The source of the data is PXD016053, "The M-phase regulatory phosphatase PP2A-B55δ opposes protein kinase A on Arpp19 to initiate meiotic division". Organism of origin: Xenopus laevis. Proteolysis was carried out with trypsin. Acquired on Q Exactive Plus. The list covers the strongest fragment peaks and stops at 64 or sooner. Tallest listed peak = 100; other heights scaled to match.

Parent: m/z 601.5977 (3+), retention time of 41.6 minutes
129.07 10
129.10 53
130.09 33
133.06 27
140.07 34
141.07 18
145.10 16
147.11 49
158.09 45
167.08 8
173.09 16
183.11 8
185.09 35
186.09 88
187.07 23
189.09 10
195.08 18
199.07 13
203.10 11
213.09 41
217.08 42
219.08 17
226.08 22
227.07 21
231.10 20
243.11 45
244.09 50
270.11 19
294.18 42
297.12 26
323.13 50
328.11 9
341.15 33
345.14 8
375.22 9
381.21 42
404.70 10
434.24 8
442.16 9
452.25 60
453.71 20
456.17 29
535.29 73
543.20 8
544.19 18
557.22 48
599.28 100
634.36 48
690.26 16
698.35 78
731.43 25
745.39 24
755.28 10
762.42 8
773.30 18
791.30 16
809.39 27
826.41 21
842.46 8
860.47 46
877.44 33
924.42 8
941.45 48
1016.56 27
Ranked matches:
1. ETQDTDTADQVM(+15.99)ASFK (confident)
Formula: C73H115N19O32S
Calculated mass: 1801.7676 Da
Bond coverage: 11 of 15
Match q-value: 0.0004
Matched peaks:
m/z 147.11: y1 +K
m/z 294.18: y2 +F
m/z 381.21: y3 +S
m/z 452.25: y4 +A
m/z 599.28: y5 +M(+15.99)
m/z 698.35: y6 +V
m/z 826.41: y7 +Q
m/z 941.45: y8 +D
m/z 231.10: b2 +ET
m/z 690.26: b6
m/z 791.30: b7 +T
m/z 129.10: y1-H2O
m/z 130.09: y1-NH3
m/z 434.24: y4-H2O
m/z 535.29: y5-CH4SO
m/z 634.36: y6-CH4SO
m/z 809.39: y7-NH3
m/z 404.70: y7-H2O²⁺
m/z 877.44: y8-CH4SO
m/z 213.09: b2-H2O
m/z 341.15: b3-H2O
m/z 456.17: b4-H2O
m/z 557.22: b5-H2O
m/z 773.30: b7-H2O
m/z 203.10: a2
m/z 145.10: int(TA-CO)
m/z 173.09: int(TA)
m/z 187.07: int(AD)
m/z 189.09: int(DT-CO)
m/z 199.07: int(DT-H2O)
m/z 217.08: int(DT)
m/z 219.08: int(M(+15.99)A)
m/z 244.09: int(QD)
m/z 345.14: int(TQD)
Looks chimeric with: NAGVEGSLVVEK (2+), giving b2 186.09, b3 243.11, y3 375.22, y7 731.43, y8 860.47, y10 1016.56